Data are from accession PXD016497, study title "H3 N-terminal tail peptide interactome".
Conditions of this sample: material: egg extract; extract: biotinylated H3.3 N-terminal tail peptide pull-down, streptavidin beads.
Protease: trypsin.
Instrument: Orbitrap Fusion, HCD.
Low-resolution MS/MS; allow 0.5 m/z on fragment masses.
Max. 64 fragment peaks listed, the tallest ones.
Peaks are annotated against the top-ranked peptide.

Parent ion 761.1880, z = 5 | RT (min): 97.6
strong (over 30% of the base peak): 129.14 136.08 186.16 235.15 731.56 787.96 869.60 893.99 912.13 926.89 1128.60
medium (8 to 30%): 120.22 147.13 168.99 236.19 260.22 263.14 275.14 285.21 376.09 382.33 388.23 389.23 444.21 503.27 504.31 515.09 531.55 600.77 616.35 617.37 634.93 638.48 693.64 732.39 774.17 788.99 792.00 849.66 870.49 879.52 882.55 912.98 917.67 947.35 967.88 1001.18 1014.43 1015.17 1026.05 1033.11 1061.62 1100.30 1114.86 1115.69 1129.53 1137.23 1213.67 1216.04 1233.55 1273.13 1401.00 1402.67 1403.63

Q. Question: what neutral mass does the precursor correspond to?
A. The calculation (m/z − 1.00728) × 5 returns 3800.904 Da.

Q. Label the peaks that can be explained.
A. 147.13 -> y(1) +K; 275.14 -> y(2) +K; 388.23 -> y(3) +L; 503.27 -> y(4) +D; 616.35 -> y(5) +L; 382.33 -> y(6)++ +F; 1402.67 -> y(11); 912.13 -> y(14)++ +PWH; 1033.11 -> y(16)++ +LE; 1114.86 -> y(17)++ +Y; 263.14 -> b(2) +YV; 1115.69 -> b(10); 731.56 -> b(14)++; 787.96 -> b(15)++ +I; 869.60 -> b(16)++ +Y; 926.89 -> b(24)+++; 129.14 -> y(1)-H2O; 1273.13 -> b(22)-H2O++; 235.15 -> a(2); 120.22 -> imm(F); 136.08 -> imm(Y); 617.37 -> y(5) M+1; 1403.63 -> y(11) M+1

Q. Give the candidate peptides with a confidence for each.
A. YVDQGGNKRPGAFAIYLEPWHYDVFDFLDLKK (99%)

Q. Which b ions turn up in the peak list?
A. b2, b10, b14, b15, b16 and b24.

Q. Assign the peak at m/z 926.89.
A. m/z 926.89 is identified as b(24)+++, representing the first 24 residues (YVDQGGNKRPGAFAIYLEPWHYDV), charge 3+.